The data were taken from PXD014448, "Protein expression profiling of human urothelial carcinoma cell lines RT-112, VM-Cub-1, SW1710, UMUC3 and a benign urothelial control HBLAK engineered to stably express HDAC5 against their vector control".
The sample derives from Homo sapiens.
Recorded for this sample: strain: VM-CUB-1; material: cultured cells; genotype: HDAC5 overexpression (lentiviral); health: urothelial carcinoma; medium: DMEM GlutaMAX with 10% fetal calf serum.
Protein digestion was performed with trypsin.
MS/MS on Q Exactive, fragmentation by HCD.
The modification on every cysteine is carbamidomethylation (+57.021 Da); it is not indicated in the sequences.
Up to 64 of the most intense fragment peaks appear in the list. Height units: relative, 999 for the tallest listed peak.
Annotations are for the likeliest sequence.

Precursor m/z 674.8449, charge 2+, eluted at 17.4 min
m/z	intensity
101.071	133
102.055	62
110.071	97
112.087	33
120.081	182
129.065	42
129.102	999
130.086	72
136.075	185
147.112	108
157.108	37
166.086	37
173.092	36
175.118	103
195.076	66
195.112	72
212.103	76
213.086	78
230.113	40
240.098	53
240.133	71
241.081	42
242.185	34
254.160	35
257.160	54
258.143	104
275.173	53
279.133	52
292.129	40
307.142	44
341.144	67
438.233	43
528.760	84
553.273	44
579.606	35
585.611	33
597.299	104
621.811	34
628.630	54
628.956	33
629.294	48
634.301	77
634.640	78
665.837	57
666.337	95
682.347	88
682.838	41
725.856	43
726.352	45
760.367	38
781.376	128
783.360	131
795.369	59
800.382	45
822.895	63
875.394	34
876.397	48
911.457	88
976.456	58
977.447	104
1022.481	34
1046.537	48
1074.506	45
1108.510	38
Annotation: [(101.07, "immonium Q"), (102.06, "immonium E"), (112.09, "immonium R-17"), (129.10, "y1-18"), (130.09, "y1-17"), (136.08, "immonium Y"), (147.11, "y1"), (254.16, "b2"), (257.16, "y2-18"), (258.14, "y2-17"), (275.17, "y2"), (438.23, "y3"), (528.76, "b9-18(2+)"), (597.30, "b5"), (665.84, "p-18(2+)"), (666.34, "p-17(2+)"), (783.36, "b7"), (911.46, "b8")]
Proposed peptides: {"RPEVDGEKYQK": "99%"}
Elemental formula: C58H93N17O20
Theoretical neutral mass: 1347.6783 Da
Error: -2.2 ppm
Intensity explained: 48%
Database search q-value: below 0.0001
Protein: Small ribosomal subunit protein bS1m (MRPS28, Q9Y2Q9)
Protein positions: 126-136
Protein's organism: Homo sapiens
Precursor neutral mass: 1347.675 Da
Order not shown by the fragments: R1-P2, E3-D5, G6-E7